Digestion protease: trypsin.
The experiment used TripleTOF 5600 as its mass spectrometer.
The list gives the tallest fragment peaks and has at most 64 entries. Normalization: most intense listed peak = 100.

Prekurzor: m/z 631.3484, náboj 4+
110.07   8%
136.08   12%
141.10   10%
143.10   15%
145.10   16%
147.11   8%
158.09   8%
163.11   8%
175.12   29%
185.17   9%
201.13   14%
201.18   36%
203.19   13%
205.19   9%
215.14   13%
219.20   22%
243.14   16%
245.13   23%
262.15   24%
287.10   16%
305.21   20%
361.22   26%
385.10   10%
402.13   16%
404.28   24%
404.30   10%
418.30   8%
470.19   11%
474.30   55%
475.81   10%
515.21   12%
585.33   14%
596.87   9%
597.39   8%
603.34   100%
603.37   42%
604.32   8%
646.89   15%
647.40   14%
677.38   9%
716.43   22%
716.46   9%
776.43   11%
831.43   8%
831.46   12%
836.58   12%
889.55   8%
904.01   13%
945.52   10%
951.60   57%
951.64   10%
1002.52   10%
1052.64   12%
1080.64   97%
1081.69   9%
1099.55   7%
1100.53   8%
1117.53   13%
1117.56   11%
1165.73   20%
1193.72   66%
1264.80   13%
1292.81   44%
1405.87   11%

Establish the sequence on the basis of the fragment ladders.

Neutral precursor mass: 2521.364 Da, from m/z 631.3484 at charge 4+.

Beginning at water plus a proton (19.018), read the y ions from the C-terminus:
y1 175.12: +156.10 = R
y2 262.15: +87.03 = S
y3 361.22: +99.07 = V
y4 474.30: +113.08 = L/I
y5 603.34: +129.04 = E
y6 716.43: +113.09 = L/I
y7 831.46: +115.03 = D
y8 945.52: +114.06 = N
y9 1002.52: +57.00 = G
y10 1117.56: +115.04 = D
Step from the last y ion to MH+: 1404.81 = a gap, not read here

Take a proton (1.007) as the start and read the b series from the N-terminus:
b1 404.28: +403.27 = V with the terminal +304.21
b2 836.58: +432.30 = K(+304.21)
b3 951.60: +115.02 = D
b4 1080.64: +129.04 = E
b5 1193.72: +113.08 = L/I
b7 1405.87: +212.15 = possibly L/I + V

Result: (itraq8)-VK(itraq8)DEL(212.15 Da)DGNDLELVSR, incomplete where a mass is shown. Read L as L or I.

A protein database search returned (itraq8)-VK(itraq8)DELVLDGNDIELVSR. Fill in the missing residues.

- VL: calculated 212.152, observed 212.15
The peptide's calculated mass is 2521.421 Da.

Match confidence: 99%
Peak assignments:
m/z 158.09: y(1)-NH3+
m/z 175.12: y(1)+
m/z 215.14: EL-CO internal
m/z 243.14: EL internal
m/z 245.13: y(2)-NH3+
m/z 262.15: y(2)+
m/z 305.21: intact tag
m/z 361.22: y(3)+
m/z 404.28: b(1)+
m/z 474.30: y(4)+
m/z 585.33: y(5)-H2O+
m/z 603.34: y(5)+
m/z 716.43: y(6)+
m/z 831.46: y(7)+
m/z 836.58: b(2)+
m/z 904.01: b(11)++
m/z 945.52: y(8)+
m/z 951.60: b(3)+
m/z 1002.52: y(9)+
m/z 1080.64: b(4)+
m/z 1099.55: y(10)-H2O+
m/z 1100.53: y(10)-NH3+
m/z 1117.56: y(10)+
m/z 1193.72: b(5)+
m/z 1292.81: b(6)+
m/z 1405.87: b(7)+